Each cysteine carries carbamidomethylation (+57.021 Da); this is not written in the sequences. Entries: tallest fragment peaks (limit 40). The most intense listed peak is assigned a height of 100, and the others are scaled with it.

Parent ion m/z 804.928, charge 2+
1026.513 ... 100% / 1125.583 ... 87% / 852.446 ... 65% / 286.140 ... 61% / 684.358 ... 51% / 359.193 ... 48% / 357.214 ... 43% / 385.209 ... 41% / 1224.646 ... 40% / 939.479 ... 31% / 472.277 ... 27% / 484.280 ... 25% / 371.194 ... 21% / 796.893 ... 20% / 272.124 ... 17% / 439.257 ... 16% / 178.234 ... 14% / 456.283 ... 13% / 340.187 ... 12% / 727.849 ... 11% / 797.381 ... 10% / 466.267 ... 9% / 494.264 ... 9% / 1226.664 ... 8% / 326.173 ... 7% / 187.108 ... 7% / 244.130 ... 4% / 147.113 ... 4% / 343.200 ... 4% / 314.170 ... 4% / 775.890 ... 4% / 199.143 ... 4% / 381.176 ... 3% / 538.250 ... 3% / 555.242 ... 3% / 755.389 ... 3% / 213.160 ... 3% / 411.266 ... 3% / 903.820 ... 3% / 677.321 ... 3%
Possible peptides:
1. LGDVVVSSPAPDLPDK 99%
Molecular formula: C71H117N17O25; Calculated monoisotopic mass: 1607.8407 Da; Share of listed intensity explained: 87%; Bond coverage: 11 of 15; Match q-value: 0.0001; Measured neutral mass: 1607.841 Da
Fragment annotation:
1026.513 ... 100% (y10) / 1125.583 ... 87% (y11) / 852.446 ... 65% (y8) / 286.140 ... 61% (b3) / 684.358 ... 51% (y6) / 359.193 ... 48% (y3) / 357.214 ... 43% (a4) / 385.209 ... 41% (b4) / 1224.646 ... 40% (y12) / 939.479 ... 31% (y9) / 472.277 ... 27% (y4) / 484.280 ... 25% (b5) / 371.194 ... 21% (int. GDVV) / 796.893 ... 20% (unknown) / 272.124 ... 17% (int. GDV) / 439.257 ... 16% (unknown) / 178.234 ... 14% (unknown) / 456.283 ... 13% (a5) / 340.187 ... 12% (unknown) / 727.849 ... 11% (unknown) / 797.381 ... 10% (unknown) / 466.267 ... 9% (b5-H2O) / 494.264 ... 9% (int. PAPDL) / 1226.664 ... 8% (unknown) / 326.173 ... 7% (int. PDL) / 187.108 ... 7% (int. VS) / 244.130 ... 4% (y2-H2O) / 147.113 ... 4% (y1) / 343.200 ... 4% (unknown) / 314.170 ... 4% (int. DVV) / 775.890 ... 4% (unknown) / 199.143 ... 4% (int. VV) / 381.176 ... 3% (int. PAPD) / 538.250 ... 3% (int. PDLPD) / 555.242 ... 3% (unknown) / 755.389 ... 3% (y7) / 213.160 ... 3% (unknown) / 411.266 ... 3% (unknown) / 903.820 ... 3% (unknown) / 677.321 ... 3% (unknown)

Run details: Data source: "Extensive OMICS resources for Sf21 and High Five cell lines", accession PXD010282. Species listed for the study: Spodoptera frugiperda and Trichoplusia ni. The protease used was trypsin. Peaks come from MaxQuant's processed lists, in which most multiply charged fragments are given as 1+.